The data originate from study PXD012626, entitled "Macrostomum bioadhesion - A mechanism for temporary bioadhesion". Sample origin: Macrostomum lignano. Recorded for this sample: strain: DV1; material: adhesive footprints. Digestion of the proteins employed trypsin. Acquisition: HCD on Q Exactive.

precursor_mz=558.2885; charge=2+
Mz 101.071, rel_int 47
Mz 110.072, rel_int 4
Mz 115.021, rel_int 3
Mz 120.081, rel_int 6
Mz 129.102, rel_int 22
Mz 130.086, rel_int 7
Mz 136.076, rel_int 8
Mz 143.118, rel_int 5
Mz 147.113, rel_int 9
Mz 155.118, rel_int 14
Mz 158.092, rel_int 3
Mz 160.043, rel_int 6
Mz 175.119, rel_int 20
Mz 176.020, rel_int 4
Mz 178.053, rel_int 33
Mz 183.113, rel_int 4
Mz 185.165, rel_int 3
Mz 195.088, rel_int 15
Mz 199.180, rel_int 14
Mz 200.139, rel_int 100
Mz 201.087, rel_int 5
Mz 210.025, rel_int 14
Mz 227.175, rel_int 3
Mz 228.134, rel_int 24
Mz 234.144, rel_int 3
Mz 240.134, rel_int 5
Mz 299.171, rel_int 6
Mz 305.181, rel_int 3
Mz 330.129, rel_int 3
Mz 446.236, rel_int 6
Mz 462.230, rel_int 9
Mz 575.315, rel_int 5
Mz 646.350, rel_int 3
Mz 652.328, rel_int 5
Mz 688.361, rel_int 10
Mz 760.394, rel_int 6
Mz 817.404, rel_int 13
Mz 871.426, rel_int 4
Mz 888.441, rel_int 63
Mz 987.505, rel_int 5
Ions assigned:
a1 101.071
y1-NH3 158.092
y1 175.119
a2 200.139
AE internal 201.087
b2 228.134
b3 299.171
AEE internal 330.129
y4 446.236
b6-H2O 652.328
y6 688.361
y7 817.404
y8 888.441
y9 987.505
Suggested sequence: (cam)-AVAEELAAER (moderate, 80%)
Observed mass: 1114.562 Da